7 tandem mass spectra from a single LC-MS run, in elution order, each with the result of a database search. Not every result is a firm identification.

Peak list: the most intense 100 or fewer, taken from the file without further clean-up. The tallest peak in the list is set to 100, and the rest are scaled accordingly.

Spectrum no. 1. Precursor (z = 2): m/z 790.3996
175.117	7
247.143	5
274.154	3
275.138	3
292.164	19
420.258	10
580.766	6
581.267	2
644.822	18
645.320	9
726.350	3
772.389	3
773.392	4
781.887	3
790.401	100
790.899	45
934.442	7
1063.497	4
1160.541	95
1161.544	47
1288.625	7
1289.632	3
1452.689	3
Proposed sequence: KYKPESEELTAER [high, 99%]
Monoisotopic mass: 1578.7890 Da; Intensity explained: 97%; Cleavages seen: 6 of 12; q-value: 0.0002; Source protein: Protein disulfide-isomerase (P4HB, P07237); Location: 326-338; Order not shown by the fragments: S6-E12
Labelled peaks:
- y1, 175.117
- b2-H2O, 274.154
- b2-NH3, 275.138
- b2, 292.164
- b3, 420.258
- y10++, 580.766
- y10++ 13C, 581.267
- y11++, 644.822
- y11++ 13C, 645.320
- y12++, 726.350
- p-NH3++, 781.887
- p++, 790.401
- p++ 13C, 790.899
- y8, 934.442
- y9, 1063.497
- y10, 1160.541
- y10 13C, 1161.544
- y11, 1288.625
- y11 13C, 1289.632

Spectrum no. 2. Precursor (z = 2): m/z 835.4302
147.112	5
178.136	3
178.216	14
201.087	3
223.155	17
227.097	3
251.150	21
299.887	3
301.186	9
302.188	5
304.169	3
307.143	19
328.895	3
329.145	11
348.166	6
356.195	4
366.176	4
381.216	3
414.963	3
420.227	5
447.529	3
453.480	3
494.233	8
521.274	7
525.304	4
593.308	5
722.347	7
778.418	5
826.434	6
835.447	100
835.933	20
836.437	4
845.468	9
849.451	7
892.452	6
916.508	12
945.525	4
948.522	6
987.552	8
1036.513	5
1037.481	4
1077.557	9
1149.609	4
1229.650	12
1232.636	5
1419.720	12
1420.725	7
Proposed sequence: HLDQVEVASGLTLC(+57.02)K [high, 99%]
Monoisotopic mass: 1668.8505 Da; Intensity explained: 41%; Cleavages seen: 12 of 14; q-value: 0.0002; Source protein: Cathepsin D (CTSD, P07339); Location: 273-287; Order not shown by the fragments: H1-L2, S9-G10
Labelled peaks:
- y1, 147.112
- a2, 223.155
- b2, 251.150
- y2, 307.143
- b3-H2O, 348.166
- b3, 366.176
- y3, 420.227
- b4, 494.233
- y4, 521.274
- b5, 593.308
- b6, 722.347
- y7, 778.418
- p-H2O++, 826.434
- y8, 849.451
- b8, 892.452
- y9, 948.522
- b10, 1036.513
- y10, 1077.557
- b11, 1149.609
- b12-H2O, 1232.636
- y13, 1419.720
- y13 13C, 1420.725

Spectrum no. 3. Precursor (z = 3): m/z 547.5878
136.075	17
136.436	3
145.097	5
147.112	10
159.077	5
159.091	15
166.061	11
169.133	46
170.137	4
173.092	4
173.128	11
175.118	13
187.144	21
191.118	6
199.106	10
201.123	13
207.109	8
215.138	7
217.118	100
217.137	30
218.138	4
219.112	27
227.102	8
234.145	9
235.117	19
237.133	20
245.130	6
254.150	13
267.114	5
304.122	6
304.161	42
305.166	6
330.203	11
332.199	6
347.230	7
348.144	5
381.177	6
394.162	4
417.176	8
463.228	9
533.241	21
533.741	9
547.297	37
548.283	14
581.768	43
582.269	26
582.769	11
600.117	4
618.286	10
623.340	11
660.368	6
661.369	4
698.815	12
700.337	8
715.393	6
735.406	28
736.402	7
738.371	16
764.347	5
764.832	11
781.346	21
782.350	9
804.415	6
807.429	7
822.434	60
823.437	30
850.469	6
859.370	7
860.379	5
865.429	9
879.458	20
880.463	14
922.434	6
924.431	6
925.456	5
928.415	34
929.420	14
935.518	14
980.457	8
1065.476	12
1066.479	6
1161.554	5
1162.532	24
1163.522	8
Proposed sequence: IMSFPHFYQADER [high, 99%]
Monoisotopic mass: 1639.7453 Da; Intensity explained: 32%; Cleavages seen: 9 of 12; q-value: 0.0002; Source protein: Lysosome membrane protein 2 (SCARB2, Q14108); Location: 336-348; Order not shown by the fragments: S3-F4, Q9-D11
Labelled peaks:
- Y immonium, 136.075
- y1, 175.118
- a2, 217.137
- a2 13C, 218.138
- b2, 245.130
- y2, 304.161
- y2 13C, 305.166
- y8++, 533.241
- y8++ 13C, 533.741
- y9++, 581.768
- y9++ 13C, 582.269
- y9++ 13C2, 582.769
- y5, 618.286
- y11++, 698.815
- y12++, 764.347
- y6, 781.346
- y6 13C, 782.350
- y7, 928.415
- y7 13C, 929.420
- y8, 1065.476
- y8 13C, 1066.479
- y9, 1162.532

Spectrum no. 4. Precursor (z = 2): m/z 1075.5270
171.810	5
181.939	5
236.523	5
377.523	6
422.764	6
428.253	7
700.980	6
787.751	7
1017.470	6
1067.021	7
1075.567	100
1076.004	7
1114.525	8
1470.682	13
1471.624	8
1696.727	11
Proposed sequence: VLLGAPEPDSGPGPTQGSWER [low, 60%] / anything else [low, 40%]
Labelled peaks:
- y9, 1017.470
- p-NH3++, 1067.021
- y10, 1114.525
- y14, 1470.682
- y16, 1696.727

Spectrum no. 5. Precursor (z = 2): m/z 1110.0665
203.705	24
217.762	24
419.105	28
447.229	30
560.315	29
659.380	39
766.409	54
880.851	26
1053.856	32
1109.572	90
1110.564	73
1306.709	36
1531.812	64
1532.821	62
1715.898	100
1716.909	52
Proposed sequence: TSSDLPSPQGSNYLIVLGSQR [fairly high, 90%]
Monoisotopic mass: 2218.1230 Da; Intensity explained: 61%; Cleavages seen: 6 of 20; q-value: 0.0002; Source protein: Pyridoxal kinase (PDXK, O00764); Location: 186-206; Order not shown by the fragments: T1-L5, P6-S7, P8-Q9, G10-I15, G18-R21
Labelled peaks:
- y4, 447.229
- y5, 560.315
- y6, 659.380
- y14++, 766.409
- y12, 1306.709
- y14, 1531.812
- y14 13C, 1532.821
- y16, 1715.898
- y16 13C, 1716.909

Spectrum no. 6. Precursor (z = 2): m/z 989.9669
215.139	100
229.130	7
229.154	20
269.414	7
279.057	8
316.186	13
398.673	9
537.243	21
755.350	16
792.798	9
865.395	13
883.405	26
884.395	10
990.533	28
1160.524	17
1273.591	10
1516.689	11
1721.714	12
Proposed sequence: EGAAHAFAQYNLDQFTPV [fairly high, 90%]
Monoisotopic mass: 1977.9221 Da; Intensity explained: 67%; Cleavages seen: 8 of 17; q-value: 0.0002; Source protein: F-actin-capping protein subunit alpha-2 (CAPZA2, P47755); Location: 48-65; Order not shown by the fragments: E1-A6, F7-A8, Y10-N11, D13-Q14, P17-V18
Labelled peaks:
- y2, 215.139
- y3, 316.186
- b6, 537.243
- b8, 755.350
- b9-H2O, 865.395
- b9, 883.405
- b11, 1160.524
- b12, 1273.591
- b14, 1516.689

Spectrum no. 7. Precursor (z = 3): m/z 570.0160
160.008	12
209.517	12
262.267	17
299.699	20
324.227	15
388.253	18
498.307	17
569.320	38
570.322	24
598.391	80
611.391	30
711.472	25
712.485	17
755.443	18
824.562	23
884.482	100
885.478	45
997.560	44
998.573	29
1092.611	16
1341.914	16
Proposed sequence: RVELLSGEILPILQK [high, 99%]
Monoisotopic mass: 1707.0295 Da; Intensity explained: 75%; Cleavages seen: 7 of 14; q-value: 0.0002; Source protein: Peroxisomal acyl-coenzyme A oxidase 2 (ACOX2, Q99424); Location: 297-311; Order not shown by the fragments: R1-L4, S6-G7, P11-I12, L13-K15
Labelled peaks:
- y5++, 299.699
- int(ILP), 324.227
- y3, 388.253
- b4, 498.307
- y5, 598.391
- b5, 611.391
- y6, 711.472
- b7, 755.443
- y7, 824.562
- b8, 884.482
- b8 13C, 885.478
- b9, 997.560
- b9 13C, 998.573

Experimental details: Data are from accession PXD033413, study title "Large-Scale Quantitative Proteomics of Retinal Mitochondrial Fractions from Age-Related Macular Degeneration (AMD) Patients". Sample source (organism): Homo sapiens. Sample details: material: retinal pigment epithelium, organelle-enriched fraction; clinical group: early AMD (Minnesota Grading System stage 2). Proteolysis: trypsin. Mass spectrometer: Orbitrap Fusion Lumos.